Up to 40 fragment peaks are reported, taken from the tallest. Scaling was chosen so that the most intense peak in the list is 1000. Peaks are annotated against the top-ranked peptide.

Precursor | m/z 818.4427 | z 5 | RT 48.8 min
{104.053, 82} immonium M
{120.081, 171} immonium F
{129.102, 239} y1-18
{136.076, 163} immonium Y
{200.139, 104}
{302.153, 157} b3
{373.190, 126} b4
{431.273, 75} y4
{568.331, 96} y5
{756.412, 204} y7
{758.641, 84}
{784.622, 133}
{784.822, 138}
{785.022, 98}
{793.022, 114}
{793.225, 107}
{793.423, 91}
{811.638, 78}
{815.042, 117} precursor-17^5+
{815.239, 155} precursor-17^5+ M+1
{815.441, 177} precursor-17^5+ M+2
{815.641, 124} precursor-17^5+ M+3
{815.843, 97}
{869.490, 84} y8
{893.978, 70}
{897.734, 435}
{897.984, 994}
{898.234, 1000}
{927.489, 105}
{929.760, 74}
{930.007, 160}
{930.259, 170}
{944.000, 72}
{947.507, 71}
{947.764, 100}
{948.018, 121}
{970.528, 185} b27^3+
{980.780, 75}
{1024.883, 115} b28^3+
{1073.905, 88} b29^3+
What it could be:
1. GLMAKPSGEIIERPITANFREGLSVLEYFISTHGARK | 60%

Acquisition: Sample species: Akkermansia muciniphila ATCC BAA-835. Sample details: strain: MucT (ATCC BAA-835); material: cells; medium: basal medium; treatment: vehicle control; time: 12 h. The protease used was trypsin. MS2 spectra: HCD, acquired on Orbitrap Exploris 480.